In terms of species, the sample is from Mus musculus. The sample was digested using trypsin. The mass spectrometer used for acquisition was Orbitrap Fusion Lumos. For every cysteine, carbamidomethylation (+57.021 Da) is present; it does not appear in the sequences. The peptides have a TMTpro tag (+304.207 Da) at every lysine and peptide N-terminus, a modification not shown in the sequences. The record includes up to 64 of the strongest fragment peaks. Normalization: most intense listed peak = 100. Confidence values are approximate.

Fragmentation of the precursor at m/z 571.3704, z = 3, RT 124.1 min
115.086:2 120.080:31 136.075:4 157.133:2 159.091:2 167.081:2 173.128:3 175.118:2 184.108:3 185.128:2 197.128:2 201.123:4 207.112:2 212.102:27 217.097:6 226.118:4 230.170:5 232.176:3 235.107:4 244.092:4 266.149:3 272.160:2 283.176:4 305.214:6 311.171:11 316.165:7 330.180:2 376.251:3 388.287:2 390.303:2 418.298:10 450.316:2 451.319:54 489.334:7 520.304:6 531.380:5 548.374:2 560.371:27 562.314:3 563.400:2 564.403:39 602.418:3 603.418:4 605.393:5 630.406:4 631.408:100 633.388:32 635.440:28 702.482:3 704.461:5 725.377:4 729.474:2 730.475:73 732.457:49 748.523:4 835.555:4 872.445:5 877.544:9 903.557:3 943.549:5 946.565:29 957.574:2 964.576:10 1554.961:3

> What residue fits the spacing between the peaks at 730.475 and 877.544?
Taking the difference yields 147.069, in agreement with phenylalanine (F), residue mass 147.068.

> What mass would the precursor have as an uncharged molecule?
Result 1711.089 Da; calc: (m/z − 1.00728) × 3.

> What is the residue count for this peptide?
The peptide has 11 residues.

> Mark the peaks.
120.080 -> immonium F | 157.133 -> internal-LA-CO | 173.128 -> internal-SL-CO | 185.128 -> internal-LA | 201.123 -> internal-SL | 207.112 -> internal-FS-CO | 217.097 -> internal-FS-H2O | 235.107 -> internal-FS | 272.160 -> internal-SLA | 305.214 -> cleaved tag | 390.303 -> a1+ | 418.298 -> b1+ | 451.319 -> y1+ | 489.334 -> b2+ | 560.371 -> b3+ | 564.403 -> y2+ | 603.418 -> a4+ | 631.408 -> b4+ | 635.440 -> y3+ | 702.482 -> a5+ | 730.475 -> b5+ | 748.523 -> y4+ | 835.555 -> y5+ | 877.544 -> b6+ | 946.565 -> b7-H2O+ | 964.576 -> b7+

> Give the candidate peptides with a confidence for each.
* LAAAVFSLAIK [99%]

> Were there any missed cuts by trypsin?
None.

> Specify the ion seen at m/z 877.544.
The peak at m/z 877.544 is the ion b6+, which here means the first 6 residues (LAAAVF), charge 1+.